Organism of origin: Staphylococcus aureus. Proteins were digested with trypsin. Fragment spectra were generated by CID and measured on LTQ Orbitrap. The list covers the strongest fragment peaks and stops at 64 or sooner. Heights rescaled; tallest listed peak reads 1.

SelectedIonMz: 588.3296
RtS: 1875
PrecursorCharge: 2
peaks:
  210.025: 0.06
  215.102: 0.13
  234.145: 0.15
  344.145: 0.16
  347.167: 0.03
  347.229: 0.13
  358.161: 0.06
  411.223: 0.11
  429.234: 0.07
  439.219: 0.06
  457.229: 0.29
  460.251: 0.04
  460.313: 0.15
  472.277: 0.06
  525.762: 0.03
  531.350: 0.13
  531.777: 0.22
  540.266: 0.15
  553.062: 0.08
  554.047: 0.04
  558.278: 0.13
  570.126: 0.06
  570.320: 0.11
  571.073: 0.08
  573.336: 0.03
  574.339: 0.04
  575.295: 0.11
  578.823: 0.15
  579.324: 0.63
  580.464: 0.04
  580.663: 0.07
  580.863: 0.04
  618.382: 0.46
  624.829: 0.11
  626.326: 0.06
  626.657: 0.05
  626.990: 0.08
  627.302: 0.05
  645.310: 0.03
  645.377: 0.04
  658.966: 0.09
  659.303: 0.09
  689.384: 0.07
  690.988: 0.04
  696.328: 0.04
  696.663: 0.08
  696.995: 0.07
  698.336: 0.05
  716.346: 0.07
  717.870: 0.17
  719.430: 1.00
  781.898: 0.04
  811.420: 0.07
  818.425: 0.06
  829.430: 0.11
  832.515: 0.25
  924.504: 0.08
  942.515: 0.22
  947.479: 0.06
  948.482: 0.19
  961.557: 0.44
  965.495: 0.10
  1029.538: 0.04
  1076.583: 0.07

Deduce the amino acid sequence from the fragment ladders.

The precursor, m/z 588.3296 with charge state 2+, has neutral mass 1174.645 Da.

Reading from the C-terminal end, the y series starts at water plus a proton (19.018):
y2 234.145: +215.127 = possibly K + S (order not shown)
y3 347.229: +113.084 = L/I
y4 460.313: +113.084 = L/I
y5 531.350: +71.037 = A
y6 618.382: +87.032 = S
y7 719.430: +101.048 = T
y8 832.515: +113.085 = L/I
y9 961.557: +129.042 = E
y10 1076.583: +115.026 = D
From the last y ion up to MH+: 99.07 = V

With a proton (1.007) as the starting point, the b ladder from the N-terminus reads:
b2 215.102: +214.095 = possibly D + V (order not shown)
b3 344.145: +129.043 = E
b4 457.229: +113.084 = L/I
b5 558.278: +101.049 = T
b6 645.310: +87.032 = S
b7 716.346: +71.036 = A
b8 829.430: +113.084 = L/I
b9 942.515: +113.085 = L/I
b10 1029.538: +87.023 = S
From the final b ion to the whole peptide (MH+ minus water): 128.10 = K

The matched peptide is VDELTSALISK, calculated mass 1174.645 Da. Note that the steps do not separate L from I.

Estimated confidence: very high
Ions assigned:
- 215.102: b2
- 234.145: y2
- 344.145: b3
- 347.229: y3
- 358.161: int(DEL)
- 429.234: a4
- 439.219: b4-H2O
- 457.229: b4
- 460.313: y4
- 472.277: y9-H2O^2+
- 531.350: y5
- 540.266: b5-H2O
- 558.278: b5
- 579.324: parent-H2O^2+
- 618.382: y6
- 627.302: b6-H2O
- 645.310: b6
- 698.336: b7-H2O
- 716.346: b7
- 719.430: y7
- 811.420: b8-H2O
- 829.430: b8
- 832.515: y8
- 924.504: b9-H2O
- 942.515: b9
- 961.557: y9
- 1029.538: b10
- 1076.583: y10